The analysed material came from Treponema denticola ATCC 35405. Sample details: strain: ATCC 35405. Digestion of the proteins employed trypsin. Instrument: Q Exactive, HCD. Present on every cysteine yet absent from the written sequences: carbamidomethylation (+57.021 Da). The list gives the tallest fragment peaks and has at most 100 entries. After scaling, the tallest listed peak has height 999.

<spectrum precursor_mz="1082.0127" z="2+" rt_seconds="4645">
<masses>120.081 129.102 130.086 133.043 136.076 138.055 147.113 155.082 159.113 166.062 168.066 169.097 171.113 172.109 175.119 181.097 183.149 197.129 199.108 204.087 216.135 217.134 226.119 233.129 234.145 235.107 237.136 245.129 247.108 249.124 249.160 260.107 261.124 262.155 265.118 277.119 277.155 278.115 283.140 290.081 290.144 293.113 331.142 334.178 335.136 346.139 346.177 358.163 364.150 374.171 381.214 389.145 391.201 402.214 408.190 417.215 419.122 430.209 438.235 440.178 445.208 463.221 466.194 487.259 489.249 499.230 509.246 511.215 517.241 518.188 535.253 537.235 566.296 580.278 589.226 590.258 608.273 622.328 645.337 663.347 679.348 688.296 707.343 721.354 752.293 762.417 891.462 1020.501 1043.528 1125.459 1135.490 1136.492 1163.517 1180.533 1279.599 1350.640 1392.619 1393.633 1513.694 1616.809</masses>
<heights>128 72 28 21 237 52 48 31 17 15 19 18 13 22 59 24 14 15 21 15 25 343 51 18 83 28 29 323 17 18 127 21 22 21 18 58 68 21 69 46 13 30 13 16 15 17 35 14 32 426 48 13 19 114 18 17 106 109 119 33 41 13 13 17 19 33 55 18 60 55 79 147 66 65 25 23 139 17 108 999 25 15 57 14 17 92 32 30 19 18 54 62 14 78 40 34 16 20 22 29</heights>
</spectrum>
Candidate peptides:
1. LYPFEYAVCEEVPGAGFSK (confidence 0.99)
PTMs: only the fixed ones
Chemical formula: C101H143N21O30S
Precursor error: +3.6 ppm
Matched intensity: 62%
Bonds covered: 14 of 18
From protein: Phosphatase/nucleotidase (TDE_0870, Q73PC9)
Location: 78-96
Protein's organism: Treponema denticola
Identified fragments:
147.113 y1 +K
234.145 y2 +S
381.214 y3 +F
438.235 y4 +G
566.296 y6 +GA
663.347 y7 +P
762.417 y8 +V
891.462 y9 +E
1020.501 y10 +E
1180.533 y11 +C
1279.599 y12 +V
1350.640 y13 +A
1513.694 y14 +Y
277.155 b2 +LY
129.102 y1-H2O
130.086 y1-NH3
216.135 y2-H2O
645.337 y7-H2O
249.160 a2
226.119 PGA internal
283.140 PGAG internal
331.142 AVC internal
334.178 YAV internal
346.139 EYA-H2O internal
358.163 EEV internal
364.150 EYA internal
374.171 PFE internal
408.190 YPF internal
419.122 CEE internal
430.209 PGAGF internal
463.221 EYAV internal
517.241 PGAGFS internal
537.235 YPFE internal
608.273 PFEYA internal
707.343 PFEYAV internal
120.081 imm F
133.043 imm C(cam)
136.076 imm Y